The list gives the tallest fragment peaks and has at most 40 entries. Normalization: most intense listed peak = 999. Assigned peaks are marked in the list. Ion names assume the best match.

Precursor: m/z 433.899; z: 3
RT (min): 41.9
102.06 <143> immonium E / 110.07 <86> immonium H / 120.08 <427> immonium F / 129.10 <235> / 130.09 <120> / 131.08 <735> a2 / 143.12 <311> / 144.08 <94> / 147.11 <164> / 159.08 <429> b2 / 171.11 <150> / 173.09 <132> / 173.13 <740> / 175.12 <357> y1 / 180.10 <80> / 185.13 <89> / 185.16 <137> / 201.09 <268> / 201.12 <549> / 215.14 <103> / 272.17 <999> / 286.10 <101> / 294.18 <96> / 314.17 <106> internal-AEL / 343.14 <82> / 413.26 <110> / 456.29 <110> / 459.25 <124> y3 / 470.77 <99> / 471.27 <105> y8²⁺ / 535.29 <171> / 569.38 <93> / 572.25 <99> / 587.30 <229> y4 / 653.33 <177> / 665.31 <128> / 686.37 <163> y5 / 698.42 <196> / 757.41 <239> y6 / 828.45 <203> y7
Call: SAAELAAVQFHR
Reliability: confident
Mods: none; Monoisotopic mass: 1298.6731 Da; Share of listed intensity explained: 37%; Protein: GDP-4-dehydro-6-deoxy-D-mannose reductase (rmd, Q1D1J5); Species: Myxococcus xanthus; Observed mass: 1298.675 Da; Stretches of unproven order: S1-A2, A3-E4, F10-H11

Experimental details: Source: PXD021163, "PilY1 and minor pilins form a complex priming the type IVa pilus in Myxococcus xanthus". Source species: Myxococcus xanthus DK 1622. Conditions of this sample: strain: DK1622 derivative. Protein digestion was performed with trypsin. The instrument in this experiment was Q Exactive.